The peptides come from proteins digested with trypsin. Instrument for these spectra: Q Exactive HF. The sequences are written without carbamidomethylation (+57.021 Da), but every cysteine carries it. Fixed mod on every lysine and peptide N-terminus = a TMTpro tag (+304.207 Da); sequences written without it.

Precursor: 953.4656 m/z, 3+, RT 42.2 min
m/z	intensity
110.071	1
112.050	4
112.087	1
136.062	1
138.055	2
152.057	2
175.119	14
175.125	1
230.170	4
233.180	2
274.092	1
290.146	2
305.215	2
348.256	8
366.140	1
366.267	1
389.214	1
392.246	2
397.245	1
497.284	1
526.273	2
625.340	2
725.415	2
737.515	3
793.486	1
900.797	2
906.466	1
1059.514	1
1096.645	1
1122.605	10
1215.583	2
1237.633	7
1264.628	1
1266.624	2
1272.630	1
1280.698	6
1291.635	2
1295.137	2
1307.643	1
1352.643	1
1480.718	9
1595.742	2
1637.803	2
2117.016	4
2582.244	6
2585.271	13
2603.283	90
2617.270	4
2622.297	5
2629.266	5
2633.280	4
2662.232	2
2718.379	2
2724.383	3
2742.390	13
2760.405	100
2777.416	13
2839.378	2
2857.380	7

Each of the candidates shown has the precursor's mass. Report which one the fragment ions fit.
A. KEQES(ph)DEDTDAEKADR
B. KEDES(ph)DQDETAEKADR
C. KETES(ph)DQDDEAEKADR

Option C, KETES(ph)DQDDEAEKADR. b and y ions that find a matching peak: 6 for A, 6 for B and 11 for C.

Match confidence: high, 95%
Peak identities: Imm-R-NH3 at 112.087; y1 at 175.119; y2 at 290.146; tag ion at 305.215; y4^2+ at 397.245; y6^2+ at 497.284; b1 at 737.515; y4 at 793.486; b4 at 1096.645; y7 at 1122.605; y8 at 1237.633; b6-H3PO4 at 1280.698; y10 at 1480.718; y11 at 1595.742